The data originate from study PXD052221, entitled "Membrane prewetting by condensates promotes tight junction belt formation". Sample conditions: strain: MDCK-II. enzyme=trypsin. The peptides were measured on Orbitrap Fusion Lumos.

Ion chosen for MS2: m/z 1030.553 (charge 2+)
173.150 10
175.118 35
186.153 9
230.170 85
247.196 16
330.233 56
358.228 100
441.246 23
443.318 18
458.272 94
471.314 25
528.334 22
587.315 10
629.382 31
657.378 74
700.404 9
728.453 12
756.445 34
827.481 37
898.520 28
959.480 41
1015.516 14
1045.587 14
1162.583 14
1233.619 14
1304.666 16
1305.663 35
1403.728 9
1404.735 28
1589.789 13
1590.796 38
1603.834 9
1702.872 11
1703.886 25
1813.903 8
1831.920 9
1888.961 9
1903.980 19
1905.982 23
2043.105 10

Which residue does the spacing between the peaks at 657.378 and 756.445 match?
A gap of 99.067 fits valine (V), residue mass 99.068.

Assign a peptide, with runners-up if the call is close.
(+229.16)-QLGEVAAFGGSNIEPSVR - 0.99

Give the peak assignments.
175.12 y(1), 230.17 cleaved tag, 330.23 a(1), 358.23 b(1), 441.25 y(4)-NH3, 443.32 a(2), 458.27 y(4), 471.31 b(2), 528.33 b(3), 587.32 y(5), 629.38 a(4), 657.38 b(4), 700.40 y(6), 728.45 a(5), 756.45 b(5), 827.48 b(6), 898.52 b(7), 1015.52 y(10), 1045.59 b(8), 1162.58 y(11), 1233.62 y(12), 1304.67 y(13), 1403.73 y(14), 1589.79 y(16), 1702.87 y(17)